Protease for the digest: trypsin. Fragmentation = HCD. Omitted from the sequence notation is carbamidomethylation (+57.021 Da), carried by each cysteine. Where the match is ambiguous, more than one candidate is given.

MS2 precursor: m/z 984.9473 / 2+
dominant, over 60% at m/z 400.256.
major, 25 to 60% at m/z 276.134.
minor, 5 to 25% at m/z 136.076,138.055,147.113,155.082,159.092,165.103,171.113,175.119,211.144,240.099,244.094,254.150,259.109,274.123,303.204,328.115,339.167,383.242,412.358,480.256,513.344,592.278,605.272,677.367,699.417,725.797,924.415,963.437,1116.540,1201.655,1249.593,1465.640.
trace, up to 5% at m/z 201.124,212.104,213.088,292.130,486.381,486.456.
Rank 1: FQLDGCGDDFDWIPGVK
Certainty: very likely, 90%
Runners-up: none
Mods: only the fixed ones
Calculated monoisotopic mass: 1967.8724 Da
Error: +3.9 ppm
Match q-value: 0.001
Neutral mass: 1967.880 Da
Order taken from the database: F1-Q2, L3-D4, G5-D11, G15-V16
Fragment matches: 400.256: y4 | 276.134: b2 | 147.113: y1 | 155.082: internal PG | 254.150: internal PGV | 159.092: W immonium | 1465.640: y13 | 699.417: y6 | 259.109: b2-NH3 | 513.344: y5 | 211.144: internal IP | 303.204: y3